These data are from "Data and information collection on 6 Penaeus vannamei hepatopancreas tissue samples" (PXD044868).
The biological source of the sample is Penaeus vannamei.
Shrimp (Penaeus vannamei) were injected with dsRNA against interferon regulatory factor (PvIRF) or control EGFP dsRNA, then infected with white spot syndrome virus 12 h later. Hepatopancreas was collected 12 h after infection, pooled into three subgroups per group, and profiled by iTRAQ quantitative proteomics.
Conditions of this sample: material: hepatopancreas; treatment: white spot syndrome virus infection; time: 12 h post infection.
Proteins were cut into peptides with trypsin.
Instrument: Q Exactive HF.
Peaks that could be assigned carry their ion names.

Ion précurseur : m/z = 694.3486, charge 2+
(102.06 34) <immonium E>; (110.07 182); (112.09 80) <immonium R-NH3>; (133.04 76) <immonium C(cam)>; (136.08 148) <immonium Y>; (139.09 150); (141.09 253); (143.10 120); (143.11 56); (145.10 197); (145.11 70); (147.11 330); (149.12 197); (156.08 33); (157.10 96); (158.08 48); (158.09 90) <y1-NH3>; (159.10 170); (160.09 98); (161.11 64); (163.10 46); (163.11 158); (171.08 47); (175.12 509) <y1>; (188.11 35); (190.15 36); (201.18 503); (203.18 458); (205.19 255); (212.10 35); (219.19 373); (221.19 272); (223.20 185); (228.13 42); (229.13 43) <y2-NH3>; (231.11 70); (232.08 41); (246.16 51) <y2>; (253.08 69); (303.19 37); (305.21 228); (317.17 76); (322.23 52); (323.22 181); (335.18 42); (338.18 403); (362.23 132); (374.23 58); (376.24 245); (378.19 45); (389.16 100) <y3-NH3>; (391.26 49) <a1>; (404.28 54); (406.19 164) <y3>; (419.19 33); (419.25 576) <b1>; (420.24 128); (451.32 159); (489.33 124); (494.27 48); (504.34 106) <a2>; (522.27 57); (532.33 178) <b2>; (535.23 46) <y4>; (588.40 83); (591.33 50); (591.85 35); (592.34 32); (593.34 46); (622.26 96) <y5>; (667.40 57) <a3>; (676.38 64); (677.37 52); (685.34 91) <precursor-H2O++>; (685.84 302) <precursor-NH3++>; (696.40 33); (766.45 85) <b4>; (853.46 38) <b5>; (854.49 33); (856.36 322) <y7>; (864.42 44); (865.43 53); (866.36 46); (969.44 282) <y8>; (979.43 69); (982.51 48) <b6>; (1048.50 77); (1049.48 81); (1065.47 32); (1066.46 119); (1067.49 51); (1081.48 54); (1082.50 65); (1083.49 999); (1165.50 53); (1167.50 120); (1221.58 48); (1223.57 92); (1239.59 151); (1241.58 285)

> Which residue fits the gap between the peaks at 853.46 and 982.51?
A gap of 129.05 fits glutamate (E), residue mass 129.04.

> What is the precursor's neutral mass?
The value is 1386.683 Da, the product of (m/z − 1.00728) and 2.

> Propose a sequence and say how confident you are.
[iTRAQ8plex]-NLYASEC[Carbamidomethyl]AR
Match confidence: 0.99

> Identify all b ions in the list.
b1, b2, b4, b5 and b6.

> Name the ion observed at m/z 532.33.
What appears at m/z 532.33 is b2, namely the first 2 residues (NL), charge 1+.